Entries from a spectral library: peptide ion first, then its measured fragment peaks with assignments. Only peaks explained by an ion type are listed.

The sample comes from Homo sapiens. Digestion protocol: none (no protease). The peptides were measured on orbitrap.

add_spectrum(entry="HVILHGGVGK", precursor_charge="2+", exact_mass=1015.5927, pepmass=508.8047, peaks=[(1016.597, 999, "precursor"), (879.543, 291, "y_9"), (813.465, 236, "b_8"), (780.473, 952, "y_8"), (714.399, 489, "b_7"), (667.390, 224, "y_7"), (600.364, 46, "b_5"), (572.365, 27, "a_5"), (554.306, 260, "y_6"), (463.301, 60, "b_4"), (435.752, 27, "b_9^2"), (435.305, 19, "a_4"), (364.235, 27, "internal ILH"), (360.224, 42, "y_4"), (351.176, 25, "internal HGGV"), (350.221, 112, "b_3"), (332.209, 141, "b_3-H2O"), (329.195, 32, "b_6^2"), (286.177, 72, "y_3-NH3"), (237.135, 664, "b_2"), (209.140, 915, "a_2"), (204.135, 202, "y_2"), (187.108, 435, "y_2-NH3"), (186.125, 65, "y_2-H2O"), (147.114, 60, "y_1"), (129.103, 188, "y_1-H2O"), (110.072, 678, "imm. H"), (86.097, 109, "imm. L/I"), (84.082, 88, "imm. K-NH3"), (72.081, 222, "imm. V")])
Confidence: 99%

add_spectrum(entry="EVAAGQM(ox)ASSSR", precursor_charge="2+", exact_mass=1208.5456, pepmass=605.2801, peaks=[(981.443, 735, "y_10"), (917.447, 550, "y_10-CH4SO"), (910.407, 706, "y_9"), (846.408, 416, "y_9-CH4SO"), (839.368, 999, "y_8"), (822.346, 178, "y_8-NH3"), (782.354, 162, "y_7"), (775.371, 639, "y_8-CH4SO"), (718.347, 90, "y_7-CH4SO"), (654.286, 450, "y_6"), (590.292, 212, "y_6-CH4SO"), (538.261, 28, "b_6-H2O"), (507.254, 431, "y_5"), (447.192, 54, "y_9-NH3^2"), (436.216, 302, "y_4"), (410.201, 22, "b_5-H2O"), (404.159, 32, "internal AGQM(ox)"), (391.677, 56, "y_7^2"), (371.194, 21, "b_4"), (353.182, 83, "b_4-H2O"), (349.185, 138, "y_3"), (333.123, 21, "internal GQM(ox)"), (328.160, 27, "internal AAGQ"), (327.647, 28, "y_6^2"), (300.157, 219, "b_3"), (282.145, 466, "b_3-H2O"), (262.149, 28, "y_2"), (257.125, 53, "internal AGQ"), (229.119, 384, "b_2"), (211.108, 127, "b_2-H2O"), (201.124, 776, "a_2"), (200.102, 24, "internal AAG"), (186.088, 95, "internal GQ"), (175.119, 101, "y_1"), (143.082, 106, "internal AA"), (129.066, 40, "internal AG"), (115.087, 60, "internal AA-CO"), (102.056, 49, "a_1"), (101.072, 43, "imm. Q"), (84.045, 23, "imm. E-H2O")])
Confidence: 99%

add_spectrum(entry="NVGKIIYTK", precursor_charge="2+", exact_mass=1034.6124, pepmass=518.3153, peaks=[(637.395, 60, "y_5"), (524.308, 37, "y_4"), (411.225, 73, "y_3"), (248.161, 45, "y_2"), (214.119, 75, "b_2"), (186.124, 409, "a_2"), (147.113, 83, "y_1"), (136.076, 999, "imm. Y"), (130.087, 48, "y_1-NH3"), (129.103, 232, "y_1-H2O"), (86.097, 294, "imm. L/I"), (84.081, 130, "imm. K-NH3"), (74.061, 83, "imm. T"), (72.082, 136, "imm. V")])
Confidence: 99%